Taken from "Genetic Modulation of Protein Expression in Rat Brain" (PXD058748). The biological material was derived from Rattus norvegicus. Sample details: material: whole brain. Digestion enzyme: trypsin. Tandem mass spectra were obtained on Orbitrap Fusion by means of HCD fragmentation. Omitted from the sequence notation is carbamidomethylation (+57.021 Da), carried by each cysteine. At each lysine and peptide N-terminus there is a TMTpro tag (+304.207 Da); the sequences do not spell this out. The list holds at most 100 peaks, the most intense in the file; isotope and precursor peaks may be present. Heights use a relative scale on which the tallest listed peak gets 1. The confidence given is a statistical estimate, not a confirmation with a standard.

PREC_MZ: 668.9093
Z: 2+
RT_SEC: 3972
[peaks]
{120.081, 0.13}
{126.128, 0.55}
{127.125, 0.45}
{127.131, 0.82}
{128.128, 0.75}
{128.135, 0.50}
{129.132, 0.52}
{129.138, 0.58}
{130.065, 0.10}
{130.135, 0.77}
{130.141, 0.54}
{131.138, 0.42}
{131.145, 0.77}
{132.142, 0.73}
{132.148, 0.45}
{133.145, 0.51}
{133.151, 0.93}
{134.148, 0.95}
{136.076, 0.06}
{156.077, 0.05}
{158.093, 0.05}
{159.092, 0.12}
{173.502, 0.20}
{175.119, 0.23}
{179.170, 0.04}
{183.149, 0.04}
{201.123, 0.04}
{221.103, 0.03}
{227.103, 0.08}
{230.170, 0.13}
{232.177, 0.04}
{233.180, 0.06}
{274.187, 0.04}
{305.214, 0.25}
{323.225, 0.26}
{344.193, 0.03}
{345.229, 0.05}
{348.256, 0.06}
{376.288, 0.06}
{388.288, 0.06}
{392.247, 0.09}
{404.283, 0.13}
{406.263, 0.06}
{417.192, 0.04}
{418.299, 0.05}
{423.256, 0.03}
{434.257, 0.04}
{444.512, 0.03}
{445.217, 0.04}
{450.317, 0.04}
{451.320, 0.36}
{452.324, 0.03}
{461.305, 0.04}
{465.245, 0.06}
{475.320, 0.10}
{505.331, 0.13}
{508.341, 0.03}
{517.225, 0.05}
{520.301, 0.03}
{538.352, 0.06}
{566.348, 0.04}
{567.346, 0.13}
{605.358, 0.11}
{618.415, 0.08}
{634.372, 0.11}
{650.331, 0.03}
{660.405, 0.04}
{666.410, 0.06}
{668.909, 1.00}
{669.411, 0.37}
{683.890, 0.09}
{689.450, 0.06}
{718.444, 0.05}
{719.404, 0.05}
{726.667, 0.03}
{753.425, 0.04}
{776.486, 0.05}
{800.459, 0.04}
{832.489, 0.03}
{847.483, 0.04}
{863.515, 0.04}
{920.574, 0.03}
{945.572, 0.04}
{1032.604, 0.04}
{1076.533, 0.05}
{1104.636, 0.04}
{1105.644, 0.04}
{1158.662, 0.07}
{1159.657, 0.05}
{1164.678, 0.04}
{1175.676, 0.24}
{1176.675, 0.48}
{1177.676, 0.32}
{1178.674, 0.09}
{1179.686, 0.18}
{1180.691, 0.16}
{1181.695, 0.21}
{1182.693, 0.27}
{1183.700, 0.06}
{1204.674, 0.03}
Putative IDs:
1. SLLASSLSVR [0.90]
Calculated mass: 1335.8047 Da | Share of listed intensity explained: 68% | Bond coverage: 8 of 9 | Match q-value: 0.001 | Residues whose order the peaks leave open: L7-S8
Interpreted peaks: 668.909 -> precursor 2+, 134.148 -> reporter ion, 133.151 -> reporter ion, 127.131 -> reporter ion, 131.145 -> reporter ion, 130.135 -> reporter ion, 128.128 -> reporter ion, 132.142 -> reporter ion, 129.138 -> reporter ion, 126.128 -> reporter ion, 130.141 -> reporter ion, 129.132 -> reporter ion, 133.145 -> reporter ion, 128.135 -> reporter ion, 132.148 -> reporter ion, 127.125 -> reporter ion, 131.138 -> reporter ion, 669.411 -> precursor 2+ M+1, 305.214 -> whole tag, 175.119 -> y1, 505.331 -> b2, 392.247 -> b1, 618.415 -> b3, 689.450 -> b4, 719.404 -> y7, 158.093 -> y1-NH3, 776.486 -> b5, 945.572 -> y9, 274.187 -> y2, 863.515 -> b6, 832.489 -> y8, 344.193 -> y3-NH3